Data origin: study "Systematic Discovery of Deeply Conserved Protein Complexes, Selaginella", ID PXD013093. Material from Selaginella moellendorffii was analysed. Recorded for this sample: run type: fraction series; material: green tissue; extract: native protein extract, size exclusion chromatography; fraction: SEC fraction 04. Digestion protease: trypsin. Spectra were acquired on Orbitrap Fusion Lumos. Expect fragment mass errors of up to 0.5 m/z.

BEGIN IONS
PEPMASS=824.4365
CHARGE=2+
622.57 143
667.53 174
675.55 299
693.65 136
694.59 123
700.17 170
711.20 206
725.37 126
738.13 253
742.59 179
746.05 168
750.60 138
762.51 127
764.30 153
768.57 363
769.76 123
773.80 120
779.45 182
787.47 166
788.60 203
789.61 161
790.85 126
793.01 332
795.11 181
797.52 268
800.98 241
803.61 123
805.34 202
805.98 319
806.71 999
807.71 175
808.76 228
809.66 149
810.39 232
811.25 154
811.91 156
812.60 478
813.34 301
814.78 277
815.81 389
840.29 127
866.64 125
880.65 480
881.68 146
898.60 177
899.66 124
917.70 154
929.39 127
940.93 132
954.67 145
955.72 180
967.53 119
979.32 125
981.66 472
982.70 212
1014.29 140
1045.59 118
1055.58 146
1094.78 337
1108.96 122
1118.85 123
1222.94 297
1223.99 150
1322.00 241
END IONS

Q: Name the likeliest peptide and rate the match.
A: VQVVQLTGETAM[Oxidation]DLK
Certainty: 0.99

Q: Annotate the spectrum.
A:
m/z 880.65: y8
m/z 981.66: y9
m/z 815.81: p-H2O 2+
m/z 768.57: b7
m/z 1094.78: y10
m/z 1222.94: y11
m/z 1322.00: y12
m/z 808.76: b8-NH3
m/z 982.70: y9 13C
m/z 711.20: y13 2+
m/z 667.53: b6
m/z 1223.99: y11 13C
m/z 809.66: b8-NH3 13C
m/z 881.68: y8 13C
m/z 954.67: b9
m/z 750.60: b7-H2O
m/z 769.76: b7 13C

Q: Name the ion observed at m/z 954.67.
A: m/z 954.67, ion b9, the first 9 residues (VQVVQLTGE), charge 1+.

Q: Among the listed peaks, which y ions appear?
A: y8, y9, y10, y11, y12 and y13.

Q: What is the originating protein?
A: RNA helicase (SELMODRAFT_108064, D8S3W0), residues 1422 to 1436; number of other genes with the same peptide: 1.